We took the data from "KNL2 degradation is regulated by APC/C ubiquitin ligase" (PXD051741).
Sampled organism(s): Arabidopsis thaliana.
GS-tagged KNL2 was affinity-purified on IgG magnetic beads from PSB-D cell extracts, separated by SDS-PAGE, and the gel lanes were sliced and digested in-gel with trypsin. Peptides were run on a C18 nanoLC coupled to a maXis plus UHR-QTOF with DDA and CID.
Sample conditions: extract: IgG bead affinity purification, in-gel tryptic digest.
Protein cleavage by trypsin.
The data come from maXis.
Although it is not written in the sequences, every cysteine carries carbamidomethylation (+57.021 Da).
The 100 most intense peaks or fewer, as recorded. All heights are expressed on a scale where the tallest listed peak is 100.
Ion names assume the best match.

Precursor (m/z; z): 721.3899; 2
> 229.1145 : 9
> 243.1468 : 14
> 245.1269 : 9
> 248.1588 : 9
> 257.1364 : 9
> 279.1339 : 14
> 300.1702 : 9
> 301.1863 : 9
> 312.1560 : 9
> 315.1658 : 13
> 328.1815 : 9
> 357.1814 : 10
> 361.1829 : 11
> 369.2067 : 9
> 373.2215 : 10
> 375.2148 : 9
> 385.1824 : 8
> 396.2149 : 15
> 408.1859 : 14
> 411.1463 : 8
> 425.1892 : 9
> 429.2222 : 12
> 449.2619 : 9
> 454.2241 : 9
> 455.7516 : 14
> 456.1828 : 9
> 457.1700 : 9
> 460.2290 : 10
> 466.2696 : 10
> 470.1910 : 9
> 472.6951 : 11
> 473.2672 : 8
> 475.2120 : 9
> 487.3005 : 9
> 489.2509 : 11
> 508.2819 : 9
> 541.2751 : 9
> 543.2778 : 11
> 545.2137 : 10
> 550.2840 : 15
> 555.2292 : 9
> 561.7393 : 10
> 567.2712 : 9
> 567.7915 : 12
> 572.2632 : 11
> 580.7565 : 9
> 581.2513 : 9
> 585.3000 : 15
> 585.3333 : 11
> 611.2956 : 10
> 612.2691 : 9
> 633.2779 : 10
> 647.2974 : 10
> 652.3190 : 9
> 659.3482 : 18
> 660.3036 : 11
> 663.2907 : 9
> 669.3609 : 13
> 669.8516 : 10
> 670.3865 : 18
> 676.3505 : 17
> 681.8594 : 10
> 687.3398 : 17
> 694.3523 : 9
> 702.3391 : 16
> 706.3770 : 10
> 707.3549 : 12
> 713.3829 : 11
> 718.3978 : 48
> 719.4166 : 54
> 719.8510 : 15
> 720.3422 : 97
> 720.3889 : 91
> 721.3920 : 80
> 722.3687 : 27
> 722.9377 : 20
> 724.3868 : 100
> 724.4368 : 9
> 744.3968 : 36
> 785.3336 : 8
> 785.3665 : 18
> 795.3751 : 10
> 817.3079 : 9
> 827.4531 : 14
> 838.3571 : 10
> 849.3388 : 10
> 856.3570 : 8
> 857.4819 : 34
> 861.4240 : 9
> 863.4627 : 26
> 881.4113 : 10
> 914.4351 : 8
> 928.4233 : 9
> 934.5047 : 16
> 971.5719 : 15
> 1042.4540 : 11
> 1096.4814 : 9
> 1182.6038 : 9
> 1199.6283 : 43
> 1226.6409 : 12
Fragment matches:
- b2+, 243.1468
- b3+, 357.1814
- y4+, 487.3005
- b5+, 585.3000
- p++, 721.3920
- y6+, 744.3968
- y7+, 857.4819
- y10-NH3+, 1182.6038
- y10+, 1199.6283
Likeliest peptide: NKNDLLQELQAR - 90%
Modified residues: none | Calculated mass: 1440.7685 Da | Explained intensity: 16% | Bond coverage: 5 of 11 | Stretches of unproven order: N1-K2, D4-L5, Q7-E8, L9-R12